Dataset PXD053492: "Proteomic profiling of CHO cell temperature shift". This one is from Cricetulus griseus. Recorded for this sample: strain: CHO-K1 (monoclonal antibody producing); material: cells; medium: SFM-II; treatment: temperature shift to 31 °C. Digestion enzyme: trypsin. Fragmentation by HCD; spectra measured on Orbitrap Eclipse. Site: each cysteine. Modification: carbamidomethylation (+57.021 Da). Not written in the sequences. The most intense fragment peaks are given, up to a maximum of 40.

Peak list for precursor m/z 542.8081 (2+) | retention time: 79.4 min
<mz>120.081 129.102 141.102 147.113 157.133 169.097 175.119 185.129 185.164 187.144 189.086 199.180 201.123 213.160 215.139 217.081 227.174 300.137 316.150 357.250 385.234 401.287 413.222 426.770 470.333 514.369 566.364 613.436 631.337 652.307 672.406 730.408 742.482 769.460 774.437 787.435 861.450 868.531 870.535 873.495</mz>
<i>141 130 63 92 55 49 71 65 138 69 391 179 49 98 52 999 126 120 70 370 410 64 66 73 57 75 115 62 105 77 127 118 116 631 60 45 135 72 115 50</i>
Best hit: SEVPAMLPLK (prob. 0.99)
Modified residues: none | Molecular formula: C49H85N11O14S | Monoisotopic mass: 1083.5998 Da | Mass error: +1.7 ppm | Share of listed intensity explained: 62% | Bond coverage: 6 of 9 | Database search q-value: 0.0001 | Measured neutral mass: 1083.602 Da
Explained peaks: b2 at 217.081 | y7 at 769.460 | y7²⁺ at 385.234 | a2 at 189.086 | y3 at 357.250 | y1-H2O at 129.102 | y6 at 672.406 | PAM internal at 300.137 | y1 at 147.113 | y8 at 868.531 | b3 at 316.150 | PAML internal at 413.222 | PA-CO internal at 141.102 | y4 at 470.333 | PA internal at 169.097
Apparently also in the isolation window: LTQEVLLLR (2+, m/z 542.84): y1 at 175.119 | b2 at 215.139 | y3 at 401.287 | y4 at 514.369 | y5 at 613.436 | y6 at 742.482 | y7 at 870.535